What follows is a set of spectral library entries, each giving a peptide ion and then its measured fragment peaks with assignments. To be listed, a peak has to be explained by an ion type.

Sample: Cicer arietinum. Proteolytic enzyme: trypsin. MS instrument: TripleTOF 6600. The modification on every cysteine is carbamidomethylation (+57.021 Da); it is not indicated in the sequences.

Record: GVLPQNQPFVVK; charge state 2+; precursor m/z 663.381
1169.653 (I=8) (y10)
1056.583 (I=100) (y9)
1039.546 (I=6) (y9-NH3)
959.520 (I=15) (y8)
942.499 (I=15) (y8-NH3)
831.469 (I=32) (y7)
814.454 (I=8) (y7-NH3)
712.340 (I=19) (int PQNQPF)
700.399 (I=11) (y6-NH3)
589.369 (I=46) (y5)
585.337 (I=9) (y10^2)
520.279 (I=12) (y9-NH3^2)
471.760 (I=5) (y8-NH3^2)
468.218 (I=24) (int PQNQ)
443.262 (I=5) (int PFVV)
345.247 (I=8) (y3)
340.163 (I=8) (int PQN)
270.185 (I=17) (b3)
246.184 (I=24) (y2)
226.117 (I=20) (int PQ)
198.125 (I=5) (int PQ-CO)
157.097 (I=17) (b2)
147.114 (I=18) (y1)
130.088 (I=17) (y1-NH3)
129.101 (I=23) (a2)
120.078 (I=6) (imm F)
Estimated confidence: secure

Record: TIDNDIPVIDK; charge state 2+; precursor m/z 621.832
1028.520 (I=100) (y9)
1011.516 (I=9) (y9-NH3)
913.500 (I=28) (y8)
799.461 (I=18) (y7)
655.288 (I=14) (b6-NH3)
571.345 (I=95) (y5)
541.236 (I=5) (b5-H2O)
425.242 (I=9) (int DIPV)
375.229 (I=12) (y3)
345.101 (I=14) (int DND)
262.138 (I=21) (y2)
215.141 (I=36) (b2)
197.131 (I=9) (b2-H2O)
187.144 (I=95) (a2)
Estimated confidence: secure

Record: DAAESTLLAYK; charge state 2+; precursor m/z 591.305
995.553 (I=11) (y9)
924.513 (I=33) (y8)
795.461 (I=100) (y7)
708.429 (I=22) (y6)
489.270 (I=22) (y9-H2O^2)
381.214 (I=33) (y3)
258.106 (I=33) (b3)
159.079 (I=78) (a2)
136.076 (I=67) (imm Y)
Estimated confidence: secure

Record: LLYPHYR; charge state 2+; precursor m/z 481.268
848.442 (I=16) (y6)
735.357 (I=68) (y5)
718.335 (I=3) (y5-NH3)
572.295 (I=100) (y4)
555.265 (I=5) (y4-NH3)
475.241 (I=11) (y3)
458.213 (I=3) (y3-NH3)
424.724 (I=3) (y6^2)
398.182 (I=2) (int YPH)
390.238 (I=4) (b3)
368.183 (I=23) (y5^2)
359.672 (I=1) (y5-NH3^2)
338.181 (I=5) (y2)
321.155 (I=1) (y2-NH3)
301.129 (I=1) (int HY)
286.651 (I=15) (y4^2)
277.154 (I=2) (int LY)
261.123 (I=2) (int YP)
249.160 (I=3) (int LY-CO)
235.118 (I=6) (int PH)
233.129 (I=2) (int YP-CO)
227.176 (I=31) (b2)
207.124 (I=1) (int PH-CO)
199.181 (I=36) (a2)
175.119 (I=4) (y1)
136.076 (I=22) (imm Y)
110.071 (I=2) (imm H)
Estimated confidence: secure

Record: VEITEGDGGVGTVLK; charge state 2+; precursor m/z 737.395
1356.713 (I=6) (y14-H2O)
1227.661 (I=16) (y13-H2O)
1132.579 (I=62) (y12)
1031.532 (I=77) (y11)
902.504 (I=73) (y10)
845.483 (I=23) (y9)
730.433 (I=39) (y8)
616.401 (I=31) (y6)
342.203 (I=23) (b3)
242.184 (I=23) (y2-H2O)
229.120 (I=100) (b2)
201.124 (I=92) (a2)
Estimated confidence: secure